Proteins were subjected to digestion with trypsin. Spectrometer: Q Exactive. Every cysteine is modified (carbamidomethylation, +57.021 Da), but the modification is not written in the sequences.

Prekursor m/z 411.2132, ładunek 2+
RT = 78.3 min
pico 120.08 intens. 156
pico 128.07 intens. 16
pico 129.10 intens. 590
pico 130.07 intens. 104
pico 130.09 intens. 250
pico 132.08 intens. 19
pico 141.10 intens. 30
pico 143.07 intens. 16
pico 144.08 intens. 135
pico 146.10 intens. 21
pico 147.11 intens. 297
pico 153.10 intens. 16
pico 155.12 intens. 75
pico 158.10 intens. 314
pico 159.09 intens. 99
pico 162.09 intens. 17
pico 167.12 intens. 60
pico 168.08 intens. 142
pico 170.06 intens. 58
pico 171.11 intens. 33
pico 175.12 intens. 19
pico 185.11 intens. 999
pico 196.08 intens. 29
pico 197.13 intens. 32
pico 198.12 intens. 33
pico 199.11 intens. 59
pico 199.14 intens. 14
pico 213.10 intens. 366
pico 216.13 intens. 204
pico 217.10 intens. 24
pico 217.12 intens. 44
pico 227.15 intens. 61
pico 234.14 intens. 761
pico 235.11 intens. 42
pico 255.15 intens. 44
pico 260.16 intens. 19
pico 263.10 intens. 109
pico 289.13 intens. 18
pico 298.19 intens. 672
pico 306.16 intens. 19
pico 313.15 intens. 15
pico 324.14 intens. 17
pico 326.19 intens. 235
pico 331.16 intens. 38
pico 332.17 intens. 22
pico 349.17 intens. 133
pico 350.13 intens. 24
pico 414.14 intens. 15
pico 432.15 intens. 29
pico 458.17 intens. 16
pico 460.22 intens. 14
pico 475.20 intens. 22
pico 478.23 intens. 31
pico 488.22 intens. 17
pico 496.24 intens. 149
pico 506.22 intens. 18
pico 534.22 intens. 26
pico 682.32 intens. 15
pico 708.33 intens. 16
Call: [Delta:H(2)C(2)]-KFNGDSK
Conf.: low, 55%
Lower-ranked matches: another sequence or form (low, 45%)
Fragment ions:
y1 147.11
y2 234.14
y3 349.17
b1 155.12
y1-H2O 129.10
y1-NH3 130.09
y2-H2O 216.13
y2-NH3 217.12
y3-H2O 331.16
imm. F 120.08